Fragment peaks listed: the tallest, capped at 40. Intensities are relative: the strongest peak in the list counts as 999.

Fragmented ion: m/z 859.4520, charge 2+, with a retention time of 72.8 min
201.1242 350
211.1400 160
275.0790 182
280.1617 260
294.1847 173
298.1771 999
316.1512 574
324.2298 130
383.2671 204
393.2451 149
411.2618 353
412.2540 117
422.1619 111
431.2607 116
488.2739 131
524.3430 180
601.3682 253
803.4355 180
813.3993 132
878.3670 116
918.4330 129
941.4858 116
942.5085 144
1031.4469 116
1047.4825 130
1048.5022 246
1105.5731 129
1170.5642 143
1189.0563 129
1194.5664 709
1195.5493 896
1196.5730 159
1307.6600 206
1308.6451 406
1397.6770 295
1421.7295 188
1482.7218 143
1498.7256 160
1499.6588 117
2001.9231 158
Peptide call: SPLLIFEDSDLGNAVK
Confidence in the match: 0.98
Formula: C77H124N18O26
Theoretical neutral mass: 1716.8934 Da
Share of listed intensity explained: 48%
Cleavages seen: 8 of 15
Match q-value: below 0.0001
Measured neutral mass: 1716.889 Da
Residues whose order the peaks leave open: S1-L3, E7-D8, S9-D10, N13-K16
Assignments: 280.1617 b3-18, 298.1771 b3, 316.1512 int. SDL, 324.2298 int. PLL, 383.2671 a4, 393.2451 b4-18, 411.2618 b4, 431.2607 y4, 488.2739 y5, 524.3430 b5, 601.3682 y6, 803.4355 y8, 1047.4825 y10, 1194.5664 y11, 1307.6600 y12

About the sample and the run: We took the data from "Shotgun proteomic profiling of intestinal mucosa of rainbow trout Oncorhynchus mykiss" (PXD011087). Sampled organism(s): Oncorhynchus mykiss. Sample details: material: posterior intestinal mucosa; treatment: Yersinia ruckeri biotype 1 (CSF007-82) bath exposure; time: 3 days post exposure; extract: FASP tryptic digest. Digestion enzyme: trypsin. The instrument used was TripleTOF 5600.